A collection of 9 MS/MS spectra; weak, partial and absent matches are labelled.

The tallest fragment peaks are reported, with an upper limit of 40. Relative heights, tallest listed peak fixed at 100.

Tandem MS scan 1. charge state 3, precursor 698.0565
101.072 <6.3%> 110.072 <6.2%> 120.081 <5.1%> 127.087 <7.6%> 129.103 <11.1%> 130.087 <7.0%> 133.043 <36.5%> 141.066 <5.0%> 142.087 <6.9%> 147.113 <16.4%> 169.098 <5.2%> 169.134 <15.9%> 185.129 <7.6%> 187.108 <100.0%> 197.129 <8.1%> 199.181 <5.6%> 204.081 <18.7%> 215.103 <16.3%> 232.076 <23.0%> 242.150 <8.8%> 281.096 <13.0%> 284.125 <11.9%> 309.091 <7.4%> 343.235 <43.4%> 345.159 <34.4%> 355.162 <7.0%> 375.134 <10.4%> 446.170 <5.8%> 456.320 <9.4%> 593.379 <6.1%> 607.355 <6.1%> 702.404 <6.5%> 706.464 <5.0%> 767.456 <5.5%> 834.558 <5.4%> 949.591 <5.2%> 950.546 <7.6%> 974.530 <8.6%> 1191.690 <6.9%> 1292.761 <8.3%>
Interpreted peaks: {"imm(Q)": 101.072, "imm(H)": 110.072, "y1-H2O": 129.103, "y1-NH3": 130.087, "imm(C(cam))": 133.043, "y1": 147.113, "internal-PV-CO": 169.134, "internal-AL": 185.129, "a2": 187.108, "internal-PV": 197.129, "internal-C(cam)A-CO": 204.081, "b2": 215.103, "internal-C(cam)A": 232.076, "internal-LQ": 242.150, "y3": 343.235, "internal-C(cam)AL": 345.159, "b3": 375.134, "b4": 446.170, "y4": 456.320, "y5": 593.379, "y12-NH3²⁺": 702.404, "y6": 706.464, "y13²⁺": 767.456, "y7": 834.558, "y8": 949.591, "y11": 1292.761}
Suggested sequence: DVC(cam)ALLQTEIDKLHLPVK
Confidence: firm, 99%
PTMs: carbamidomethylation on C3; Explained intensity: 80%; From protein: glucokinase (NCU00575, Q7SF75); Residues: 425-442; Neutral mass: 2091.148 Da

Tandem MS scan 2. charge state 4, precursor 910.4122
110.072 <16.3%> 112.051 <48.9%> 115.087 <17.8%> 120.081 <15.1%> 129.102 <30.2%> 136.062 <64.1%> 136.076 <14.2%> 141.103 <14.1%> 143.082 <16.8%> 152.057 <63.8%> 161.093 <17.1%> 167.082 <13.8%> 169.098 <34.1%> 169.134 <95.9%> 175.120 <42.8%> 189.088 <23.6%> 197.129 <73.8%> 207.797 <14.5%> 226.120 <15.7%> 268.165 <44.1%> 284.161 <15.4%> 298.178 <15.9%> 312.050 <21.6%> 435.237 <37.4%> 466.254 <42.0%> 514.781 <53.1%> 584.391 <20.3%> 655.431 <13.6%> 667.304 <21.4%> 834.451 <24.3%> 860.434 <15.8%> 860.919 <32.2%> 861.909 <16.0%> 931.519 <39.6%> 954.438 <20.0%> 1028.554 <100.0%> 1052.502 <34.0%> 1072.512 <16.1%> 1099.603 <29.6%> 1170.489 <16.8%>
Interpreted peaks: {"imm(Y)": 136.076, "y1": 175.120, "b2-H2O": 226.120, "internal-APV": 268.165, "internal-PVT": 298.178, "y3": 435.237, "y8²⁺": 466.254, "y9²⁺": 514.781, "b6-H3PO4": 667.304, "y7": 834.451, "y18²⁺": 954.438, "y9": 1028.554, "y20²⁺": 1052.502, "y10": 1099.603, "b11-H3PO4": 1170.489}
Suggested sequence: DKES(ph)PQPS(ph)PAAPVAPVTADTSMSDAPPPSSKPYR
Confidence: good, 90%
PTMs: phosphorylation on S4 and phosphorylation on S8; Explained intensity: 41%; From protein: Bromodomain protein-3 (bdp-3, V5IPQ4); Residues: 333-366; Neutral mass: 3637.620 Da

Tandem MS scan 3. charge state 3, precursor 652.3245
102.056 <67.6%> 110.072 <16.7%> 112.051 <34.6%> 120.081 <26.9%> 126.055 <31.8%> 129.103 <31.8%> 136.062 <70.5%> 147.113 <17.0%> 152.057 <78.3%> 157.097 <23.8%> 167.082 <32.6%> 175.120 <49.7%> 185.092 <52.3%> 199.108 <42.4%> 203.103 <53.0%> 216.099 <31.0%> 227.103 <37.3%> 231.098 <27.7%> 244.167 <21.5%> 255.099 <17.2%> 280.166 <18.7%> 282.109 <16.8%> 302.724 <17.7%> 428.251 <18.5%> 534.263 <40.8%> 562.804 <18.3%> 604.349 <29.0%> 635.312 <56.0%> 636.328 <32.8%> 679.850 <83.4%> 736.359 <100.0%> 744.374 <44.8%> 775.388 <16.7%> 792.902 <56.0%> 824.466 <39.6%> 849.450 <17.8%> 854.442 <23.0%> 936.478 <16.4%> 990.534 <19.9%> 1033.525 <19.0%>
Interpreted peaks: {"imm(E)": 102.056, "y1": 175.120, "y5": 534.263, "y6": 635.312, "y7": 736.359, "b7-H2O": 775.388, "b8-H3PO4": 824.466, "y8": 849.450, "y9": 936.478, "y10": 1033.525}
Suggested sequence: LLRAS(ph)ATEPSITTSNASR
Confidence: fair, 80%
Other candidates: LLRASAT(ph)EPSITTSNASR - speculative, 10%
The site of the modification is ambiguous.
From protein: Uncharacterized protein (NCU01451, F5HIM5); Residues: 31-48; Neutral mass: 1953.952 Da

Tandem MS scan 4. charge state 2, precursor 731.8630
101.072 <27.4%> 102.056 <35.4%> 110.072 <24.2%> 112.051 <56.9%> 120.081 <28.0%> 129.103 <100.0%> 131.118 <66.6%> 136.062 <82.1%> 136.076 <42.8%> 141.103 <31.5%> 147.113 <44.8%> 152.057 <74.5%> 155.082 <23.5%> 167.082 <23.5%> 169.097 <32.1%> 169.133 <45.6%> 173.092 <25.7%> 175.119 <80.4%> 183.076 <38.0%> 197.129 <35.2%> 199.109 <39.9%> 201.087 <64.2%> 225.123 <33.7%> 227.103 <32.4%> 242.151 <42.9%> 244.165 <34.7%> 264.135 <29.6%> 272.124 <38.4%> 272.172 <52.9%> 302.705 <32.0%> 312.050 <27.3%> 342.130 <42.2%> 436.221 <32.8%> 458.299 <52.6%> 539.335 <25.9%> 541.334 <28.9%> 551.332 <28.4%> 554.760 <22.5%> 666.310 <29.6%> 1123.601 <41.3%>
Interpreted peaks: {"imm(Q)": 101.072, "imm(E)": 102.056, "y1-H2O": 129.103, "y1": 147.113, "b2-NH3": 225.123, "b2": 242.151, "y4": 458.299, "y5-H3PO4": 541.334, "y11-H2O²⁺": 666.310, "y10-H3PO4": 1123.601}
Suggested sequence: IQPEDLQT(ph)PTLK
Confidence: good, 90%
PTMs: phosphorylation on T8; Explained intensity: 26%; From protein: Uncharacterized protein (NCU02773, Q7SE21); Residues: 25-36; Neutral mass: 1461.711 Da

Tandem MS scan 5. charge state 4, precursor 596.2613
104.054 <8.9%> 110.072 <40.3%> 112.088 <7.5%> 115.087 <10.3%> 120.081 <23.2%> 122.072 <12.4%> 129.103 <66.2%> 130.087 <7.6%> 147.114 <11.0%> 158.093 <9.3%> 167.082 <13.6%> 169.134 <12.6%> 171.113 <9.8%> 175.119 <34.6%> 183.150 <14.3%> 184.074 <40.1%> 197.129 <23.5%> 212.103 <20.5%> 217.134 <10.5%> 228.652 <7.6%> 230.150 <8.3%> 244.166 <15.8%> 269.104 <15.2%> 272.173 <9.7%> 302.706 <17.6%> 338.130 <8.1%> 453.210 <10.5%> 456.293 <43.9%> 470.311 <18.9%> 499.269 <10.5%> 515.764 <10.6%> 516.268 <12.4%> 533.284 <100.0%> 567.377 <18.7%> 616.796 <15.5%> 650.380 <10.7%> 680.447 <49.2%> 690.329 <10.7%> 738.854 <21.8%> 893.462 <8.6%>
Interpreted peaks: {"imm(H)": 110.072, "imm(R-NH3)": 112.088, "imm(F)": 120.081, "y1-NH3": 158.093, "y1": 175.119, "y4²⁺": 228.652, "y4": 456.293, "y9²⁺": 515.764, "y9²⁺ isotope": 516.268, "y11²⁺": 616.796, "y6": 650.380, "y12²⁺": 690.329, "y13²⁺": 738.854, "y8": 893.462}
Suggested sequence: SGS(ph)PTGGAPNPFSDHNEGHPALR
Confidence: tentative, 60%
Other candidates: S(ph)GSPTGGAPNPFSDHNEGHPALR - speculative, 15%; SGSPT(ph)GGAPNPFSDHNEGHPALR - speculative, 15%
The site of the modification is ambiguous.
From protein: Extracellular membrane protein CFEM domain-containing protein (NCU08681, Q7S8V4); Residues: 380-402; Neutral mass: 2381.016 Da

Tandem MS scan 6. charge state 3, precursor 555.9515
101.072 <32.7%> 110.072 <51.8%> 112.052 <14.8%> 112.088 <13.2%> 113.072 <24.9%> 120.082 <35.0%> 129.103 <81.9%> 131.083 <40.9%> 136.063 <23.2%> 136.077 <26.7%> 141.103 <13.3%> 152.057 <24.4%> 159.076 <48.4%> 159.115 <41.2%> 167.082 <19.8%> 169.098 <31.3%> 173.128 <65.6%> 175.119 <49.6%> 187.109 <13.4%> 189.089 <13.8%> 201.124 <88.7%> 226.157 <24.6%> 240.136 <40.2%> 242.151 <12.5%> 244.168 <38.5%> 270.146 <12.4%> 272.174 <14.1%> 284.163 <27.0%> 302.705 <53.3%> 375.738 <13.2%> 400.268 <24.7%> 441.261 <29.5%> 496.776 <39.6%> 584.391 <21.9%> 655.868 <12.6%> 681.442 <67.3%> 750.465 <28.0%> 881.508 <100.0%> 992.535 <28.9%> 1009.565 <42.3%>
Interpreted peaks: {"imm(Q)": 101.072, "imm(R-NH3)": 112.088, "y1-H2O": 129.103, "a2": 131.083, "b2": 159.076, "y2-H2O": 226.157, "b3-H2O": 240.136, "y2": 244.168, "y7-H3PO4²⁺": 375.738, "y3": 400.268, "y8-H3PO4²⁺": 441.261, "y5": 584.391, "y12-H3PO4²⁺": 655.868, "y6": 681.442, "y7-H3PO4": 750.465, "y8-H3PO4": 881.508, "y9-H3PO4": 1009.565}
Suggested sequence: ASVTSIQMS(ph)PALRPK
Confidence: firm, 99%
PTMs: phosphorylation on S9; Explained intensity: 48%; From protein: Phosphorus acquisition-controlling protein (nuc-1, P20824); Residues: 577-591; Neutral mass: 1664.833 Da

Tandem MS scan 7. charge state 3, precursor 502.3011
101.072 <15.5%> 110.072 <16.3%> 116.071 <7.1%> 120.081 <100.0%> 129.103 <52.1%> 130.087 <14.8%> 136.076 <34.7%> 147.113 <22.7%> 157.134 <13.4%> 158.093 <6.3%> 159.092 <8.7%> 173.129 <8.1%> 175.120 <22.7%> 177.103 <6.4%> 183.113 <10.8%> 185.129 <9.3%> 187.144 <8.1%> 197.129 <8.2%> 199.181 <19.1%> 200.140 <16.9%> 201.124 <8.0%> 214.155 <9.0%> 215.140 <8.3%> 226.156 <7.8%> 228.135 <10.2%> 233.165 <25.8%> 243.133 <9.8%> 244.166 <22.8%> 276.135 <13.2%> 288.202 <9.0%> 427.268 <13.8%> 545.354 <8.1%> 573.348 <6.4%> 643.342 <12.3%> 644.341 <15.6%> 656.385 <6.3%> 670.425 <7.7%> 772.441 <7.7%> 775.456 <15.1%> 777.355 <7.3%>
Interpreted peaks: {"imm(Q)": 101.072, "imm(F)": 120.081, "y1-H2O": 129.103, "y1-NH3": 130.087, "imm(Y)": 136.076, "y1": 147.113, "y2-H2O": 226.156, "a2": 233.165, "y2": 244.166, "internal-VAQK": 427.268, "b5": 573.348, "y6": 670.425}
Suggested sequence: LFQLAYVAQKVPK
Confidence: good, 90%
PTMs: none; Explained intensity: 52%; From protein: Protein arginine N-methyltransferase (pp-2, V5INM3); Residues: 611-623; Neutral mass: 1503.881 Da

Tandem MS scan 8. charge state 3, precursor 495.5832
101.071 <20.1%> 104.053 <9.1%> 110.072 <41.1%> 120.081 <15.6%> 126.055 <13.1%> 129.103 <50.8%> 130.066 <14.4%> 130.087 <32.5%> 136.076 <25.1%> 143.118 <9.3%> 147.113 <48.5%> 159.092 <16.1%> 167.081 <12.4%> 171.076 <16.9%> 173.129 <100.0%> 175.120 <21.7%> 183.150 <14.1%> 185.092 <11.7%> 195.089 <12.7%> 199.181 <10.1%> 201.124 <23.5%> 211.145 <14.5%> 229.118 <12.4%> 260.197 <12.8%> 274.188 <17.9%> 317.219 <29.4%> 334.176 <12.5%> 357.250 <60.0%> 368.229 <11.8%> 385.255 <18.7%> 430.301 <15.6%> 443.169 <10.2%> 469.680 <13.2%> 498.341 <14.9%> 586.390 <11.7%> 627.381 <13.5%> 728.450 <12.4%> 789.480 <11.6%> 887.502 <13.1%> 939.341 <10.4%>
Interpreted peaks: {"a1": 101.071, "imm(M)": 104.053, "imm(H)": 110.072, "y1-H2O": 129.103, "y1-NH3": 130.087, "y1": 147.113, "imm(W)": 159.092, "y2": 260.197, "y3": 317.219, "y4": 430.301, "b5-H2O": 443.169, "b9-H2O²⁺": 469.680, "y6": 586.390, "y8": 887.502, "b9-NH3": 939.341}
Suggested sequence: QSGMGHDWGVIGLK
Confidence: good, 90%
PTMs: none; Explained intensity: 40%; From protein: aldehyde dehydrogenase (NAD(+)) (NCU09648, Q7S275); Residues: 458-471; Neutral mass: 1483.728 Da

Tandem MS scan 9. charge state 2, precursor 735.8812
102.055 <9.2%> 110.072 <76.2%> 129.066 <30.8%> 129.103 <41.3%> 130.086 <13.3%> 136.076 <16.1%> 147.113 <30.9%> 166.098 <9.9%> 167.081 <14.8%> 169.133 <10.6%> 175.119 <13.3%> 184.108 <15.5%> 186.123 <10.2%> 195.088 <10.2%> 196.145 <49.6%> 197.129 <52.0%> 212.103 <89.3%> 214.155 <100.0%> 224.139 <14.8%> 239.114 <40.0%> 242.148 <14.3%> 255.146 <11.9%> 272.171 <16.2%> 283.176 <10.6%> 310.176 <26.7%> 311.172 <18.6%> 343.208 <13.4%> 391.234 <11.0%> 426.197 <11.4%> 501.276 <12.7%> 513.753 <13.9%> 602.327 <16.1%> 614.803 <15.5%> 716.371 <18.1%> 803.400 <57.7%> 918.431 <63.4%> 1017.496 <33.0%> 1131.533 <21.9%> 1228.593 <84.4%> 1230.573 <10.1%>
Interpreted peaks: {"imm(E)": 102.055, "imm(H)": 110.072, "y1-H2O": 129.103, "y1-NH3": 130.086, "imm(Y)": 136.076, "y1": 147.113, "b2": 239.114, "y2": 310.176, "y3-H2O": 391.234}
Suggested sequence: HTILEHETTVYK
Confidence: fair, 70%
Other candidates: THRTTSRHSPYK - speculative, 10%
The fragments do not clearly separate these candidates.
Neutral mass: 1469.748 Da

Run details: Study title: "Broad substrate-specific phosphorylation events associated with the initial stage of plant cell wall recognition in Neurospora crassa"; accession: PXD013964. Source organism: Neurospora crassa. The peptides come from proteins digested with trypsin. The instrument in this experiment was Q Exactive.